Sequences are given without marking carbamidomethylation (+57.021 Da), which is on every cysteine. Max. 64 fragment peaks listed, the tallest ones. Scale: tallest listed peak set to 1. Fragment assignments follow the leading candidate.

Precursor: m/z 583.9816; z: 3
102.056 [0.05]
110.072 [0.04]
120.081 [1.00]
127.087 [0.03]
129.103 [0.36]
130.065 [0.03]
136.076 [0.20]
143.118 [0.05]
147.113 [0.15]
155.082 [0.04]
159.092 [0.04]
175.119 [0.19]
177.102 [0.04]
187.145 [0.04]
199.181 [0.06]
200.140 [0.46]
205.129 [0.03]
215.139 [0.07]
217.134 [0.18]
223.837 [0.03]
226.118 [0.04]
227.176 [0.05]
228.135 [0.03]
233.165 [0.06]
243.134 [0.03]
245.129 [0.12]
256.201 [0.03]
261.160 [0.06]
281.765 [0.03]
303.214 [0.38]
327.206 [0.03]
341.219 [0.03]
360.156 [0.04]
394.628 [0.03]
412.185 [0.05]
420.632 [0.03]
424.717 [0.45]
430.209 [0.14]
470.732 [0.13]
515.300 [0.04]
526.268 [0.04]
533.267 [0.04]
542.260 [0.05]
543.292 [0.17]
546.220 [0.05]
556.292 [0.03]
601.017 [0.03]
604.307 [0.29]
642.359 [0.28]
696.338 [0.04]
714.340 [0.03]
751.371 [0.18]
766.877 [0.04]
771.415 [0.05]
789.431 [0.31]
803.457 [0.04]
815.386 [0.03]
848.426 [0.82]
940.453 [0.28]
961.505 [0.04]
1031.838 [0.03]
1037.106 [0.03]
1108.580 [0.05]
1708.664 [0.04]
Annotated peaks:
ion	m/z
y1	175.12
y2	303.21
y4	533.27
y5	604.31
y6	751.37
y7	848.43
y7++	424.72
y8	961.51
y9	1108.58
b2	155.08
b4	430.21
b5	543.29
b6	642.36
b7	789.43
b5-NH3	526.27
b7-H2O	771.42
a2	127.09
a5	515.30
PF-CO internal	217.13
FL-CO internal	233.17
PF internal	245.13
FL internal	261.16
QLV internal	341.22
PFADD internal	546.22
imm. F	120.08
Likeliest peptide: PGFQLVFLPFADDKR (99%)
Modifications: none
Chemical formula: C84H124N20O21
Theoretical neutral mass: 1748.9250 Da
Mass error: -1.2 ppm
Matched intensity: 64%
Bond coverage: 11 of 14
Protein match: X-ray repair cross-complementing protein 6 (XRCC6, P12956)
Species: Homo sapiens
Order not shown by the fragments: P1-G2, F3-Q4

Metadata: The sample analysed here came from Homo sapiens. The sample: strain: K562; material: nuclear fraction; extract: total protein; method: nanoLC-MS/MS Q Exactive Plus, data-dependent. Fragmented using HCD.